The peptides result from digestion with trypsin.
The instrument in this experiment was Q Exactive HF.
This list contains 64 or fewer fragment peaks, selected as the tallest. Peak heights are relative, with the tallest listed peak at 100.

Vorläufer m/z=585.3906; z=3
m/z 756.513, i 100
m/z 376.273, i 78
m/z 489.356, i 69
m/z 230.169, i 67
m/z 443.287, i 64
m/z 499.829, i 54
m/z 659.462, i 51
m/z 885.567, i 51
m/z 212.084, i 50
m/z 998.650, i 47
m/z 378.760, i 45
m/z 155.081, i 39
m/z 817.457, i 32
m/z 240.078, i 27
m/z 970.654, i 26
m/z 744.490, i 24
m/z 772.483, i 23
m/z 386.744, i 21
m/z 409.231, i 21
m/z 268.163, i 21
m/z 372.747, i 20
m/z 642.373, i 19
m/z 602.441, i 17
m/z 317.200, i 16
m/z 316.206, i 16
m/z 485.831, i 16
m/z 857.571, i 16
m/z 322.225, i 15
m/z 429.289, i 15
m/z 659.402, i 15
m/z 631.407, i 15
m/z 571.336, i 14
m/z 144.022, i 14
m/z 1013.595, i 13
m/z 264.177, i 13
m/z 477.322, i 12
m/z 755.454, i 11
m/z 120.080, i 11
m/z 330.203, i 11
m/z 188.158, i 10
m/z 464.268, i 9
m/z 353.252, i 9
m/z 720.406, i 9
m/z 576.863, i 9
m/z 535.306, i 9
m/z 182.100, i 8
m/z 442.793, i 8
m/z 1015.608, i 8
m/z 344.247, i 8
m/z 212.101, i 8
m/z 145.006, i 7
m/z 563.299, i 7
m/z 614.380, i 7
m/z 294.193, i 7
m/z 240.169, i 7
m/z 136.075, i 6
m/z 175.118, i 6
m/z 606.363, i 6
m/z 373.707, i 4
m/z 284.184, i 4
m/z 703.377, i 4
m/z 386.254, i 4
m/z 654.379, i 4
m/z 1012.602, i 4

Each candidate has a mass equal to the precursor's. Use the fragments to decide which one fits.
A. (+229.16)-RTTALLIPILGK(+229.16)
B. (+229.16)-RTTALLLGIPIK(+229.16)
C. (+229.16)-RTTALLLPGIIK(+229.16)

Choice C ((+229.16)-RTTALLLPGIIK(+229.16)).

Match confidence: 0.99
Fragment annotation:
376.273: y1
489.356: y2
602.441: y3
659.462: y4
756.513: y5
378.760: y5 2+
659.402: b4
330.203: b4 2+
772.483: b5
386.744: b5 2+
885.567: b6
443.287: b6 2+
998.650: b7
499.829: b7 2+
576.863: b9 2+
571.336: b3-NH3
642.373: b4-NH3
755.454: b5-NH3
631.407: a4
744.490: a5
857.571: a6
970.654: a7
155.081: int. PG
268.163: int. LPG
230.169: whole tag